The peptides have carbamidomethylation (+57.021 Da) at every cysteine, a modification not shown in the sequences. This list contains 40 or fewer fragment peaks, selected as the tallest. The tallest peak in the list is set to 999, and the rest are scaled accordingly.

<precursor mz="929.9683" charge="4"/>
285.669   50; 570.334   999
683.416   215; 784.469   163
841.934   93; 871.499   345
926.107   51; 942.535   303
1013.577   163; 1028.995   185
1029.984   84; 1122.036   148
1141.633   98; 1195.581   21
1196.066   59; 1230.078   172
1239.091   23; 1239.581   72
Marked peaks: 570.334 [y6], 285.669 [y6++], 683.416 [y7 +L], 784.469 [y8 +T], 871.499 [y9 +S], 942.535 [y10 +A], 1013.577 [y11 +A], 1141.633 [y12 +Q], 841.934 [b15++], 1028.995 [b18++ +MDQ], 1122.036 [b19++ +W], 1195.581 [b20++ +F], 1239.091 [b21++ +S], 1230.078 [b21-H2O++]
Sequences that fit:
1) ALEAFAEHFKDNPLVMDQWFSVQAASTLPGGLAR (prob. 0.90)
Mods: none | Monoisotopic mass: 3715.8457 Da | Share of listed intensity explained: 92% | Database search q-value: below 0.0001 | From protein: Aminopeptidase N (pepN, Q88LB8) | Residues: 746-779 | Neutral mass: 3715.844 Da

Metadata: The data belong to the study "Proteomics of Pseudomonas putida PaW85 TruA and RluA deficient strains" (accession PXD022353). Sample origin: Pseudomonas putida KT2440. The sample: strain: PaW85 (KT2440 isogenic); material: whole cells; genotype: rluA deletion; medium: M9 glucose + casamino acids; time: mid-log phase. The peptides come from proteins digested with trypsin. The mass spectrometer used for acquisition was LTQ Orbitrap XL.